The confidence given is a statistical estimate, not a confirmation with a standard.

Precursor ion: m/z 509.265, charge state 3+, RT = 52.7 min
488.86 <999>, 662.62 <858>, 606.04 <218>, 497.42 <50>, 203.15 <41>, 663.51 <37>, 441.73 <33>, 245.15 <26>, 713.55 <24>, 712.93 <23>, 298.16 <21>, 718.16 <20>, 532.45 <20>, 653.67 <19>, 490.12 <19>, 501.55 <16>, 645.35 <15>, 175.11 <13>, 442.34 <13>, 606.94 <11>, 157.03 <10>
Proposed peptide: TTIFRFDGVPMGGK (0.90)
Modified residues: none; Monoisotopic mass: 1524.7759 Da; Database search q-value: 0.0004; Stretches of unproven order: F4-D7, G8-V9, P10-K14
Ions assigned:
  488.86 y_5
  245.15 y_5^2+
  645.35 y_7
  606.04 y_11^2+
  662.62 y_12^2+
  712.93 y_13^2+
  203.15 b_2
  298.16 b_3-18

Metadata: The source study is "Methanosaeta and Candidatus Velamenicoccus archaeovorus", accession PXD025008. Protease used: trypsin. Spectra from LTQ Orbitrap Velos, fragmentation method CID. Fragment m/z values are accurate only to about 0.5.